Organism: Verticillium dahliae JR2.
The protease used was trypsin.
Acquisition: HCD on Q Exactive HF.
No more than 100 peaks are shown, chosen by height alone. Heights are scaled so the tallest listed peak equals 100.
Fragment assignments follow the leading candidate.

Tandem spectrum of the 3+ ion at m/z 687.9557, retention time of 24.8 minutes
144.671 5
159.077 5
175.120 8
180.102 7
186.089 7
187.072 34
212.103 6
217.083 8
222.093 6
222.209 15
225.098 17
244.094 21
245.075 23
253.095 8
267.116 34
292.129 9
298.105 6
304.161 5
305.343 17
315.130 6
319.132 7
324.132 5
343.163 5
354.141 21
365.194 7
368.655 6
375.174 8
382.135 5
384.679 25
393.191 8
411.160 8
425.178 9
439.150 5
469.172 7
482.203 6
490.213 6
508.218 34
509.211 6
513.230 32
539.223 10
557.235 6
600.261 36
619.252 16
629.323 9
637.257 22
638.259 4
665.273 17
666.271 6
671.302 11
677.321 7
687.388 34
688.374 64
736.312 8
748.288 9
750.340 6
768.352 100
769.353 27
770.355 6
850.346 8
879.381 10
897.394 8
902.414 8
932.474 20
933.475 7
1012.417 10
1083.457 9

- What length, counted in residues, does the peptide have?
  A total of 21 residues.

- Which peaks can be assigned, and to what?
  GAG internal 186.09; GGE internal 244.09; a2+ 267.12; AGGE internal 315.13; HDE internal 382.14; y7++ 384.68; PASH internal 393.19; ASHD internal 411.16; PASHD internal 508.22; y4+ 513.23; y5+ 600.26; PASHDE internal 637.26; PASHDE internal isotope 638.26; b7+ 665.27; b7+ isotope 666.27; y6+ 671.30; b8+ 736.31; y7-H2O+ 750.34; y7+ 768.35; y7+ isotope 769.35; y7+ 2nd isotope 770.36; b10+ 850.35; y8-H2O+ 879.38; y8+ 897.39; y9+ 1012.42; y10+ 1083.46

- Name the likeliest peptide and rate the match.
  MYQGAGGAGGEADEPASHDEL
Assignment confidence: firm, 99%
Could also be: none found

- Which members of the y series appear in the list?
  y4, y5, y6, y7, y8, y9 and y10.